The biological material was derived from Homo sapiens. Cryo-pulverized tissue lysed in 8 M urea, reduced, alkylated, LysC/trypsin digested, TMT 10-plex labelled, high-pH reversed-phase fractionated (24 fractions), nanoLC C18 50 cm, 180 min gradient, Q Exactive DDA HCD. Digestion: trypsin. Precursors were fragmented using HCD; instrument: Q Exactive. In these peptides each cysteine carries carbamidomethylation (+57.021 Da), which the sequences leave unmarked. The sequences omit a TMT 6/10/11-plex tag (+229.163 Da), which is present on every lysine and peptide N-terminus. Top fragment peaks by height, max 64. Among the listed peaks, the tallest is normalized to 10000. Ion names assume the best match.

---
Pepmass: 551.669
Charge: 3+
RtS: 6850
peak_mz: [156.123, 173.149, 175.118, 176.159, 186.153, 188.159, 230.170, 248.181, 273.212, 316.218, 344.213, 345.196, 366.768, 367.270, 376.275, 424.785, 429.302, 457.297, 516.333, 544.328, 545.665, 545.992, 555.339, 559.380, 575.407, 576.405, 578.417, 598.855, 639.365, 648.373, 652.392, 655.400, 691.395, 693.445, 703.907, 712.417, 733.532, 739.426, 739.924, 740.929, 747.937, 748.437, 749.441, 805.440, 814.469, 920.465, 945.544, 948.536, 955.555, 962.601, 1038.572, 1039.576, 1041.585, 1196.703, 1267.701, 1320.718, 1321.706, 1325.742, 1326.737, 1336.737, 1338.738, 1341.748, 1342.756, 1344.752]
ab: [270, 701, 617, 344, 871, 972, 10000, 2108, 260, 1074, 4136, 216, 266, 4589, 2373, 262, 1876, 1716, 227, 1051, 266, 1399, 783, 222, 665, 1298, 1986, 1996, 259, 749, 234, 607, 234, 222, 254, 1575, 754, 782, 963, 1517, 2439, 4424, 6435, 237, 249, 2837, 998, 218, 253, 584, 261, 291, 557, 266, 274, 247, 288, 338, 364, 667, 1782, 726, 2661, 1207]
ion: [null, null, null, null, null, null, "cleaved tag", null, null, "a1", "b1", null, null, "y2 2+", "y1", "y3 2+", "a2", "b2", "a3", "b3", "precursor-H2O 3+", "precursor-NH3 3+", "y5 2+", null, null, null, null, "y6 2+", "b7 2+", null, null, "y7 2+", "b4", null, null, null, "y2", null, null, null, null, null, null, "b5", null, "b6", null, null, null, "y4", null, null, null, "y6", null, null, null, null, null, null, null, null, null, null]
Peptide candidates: {"NISFNDKK": "99%"}
Matched intensity: 47%; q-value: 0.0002; Observed mass: 1651.985 Da; Order not shown by the fragments: none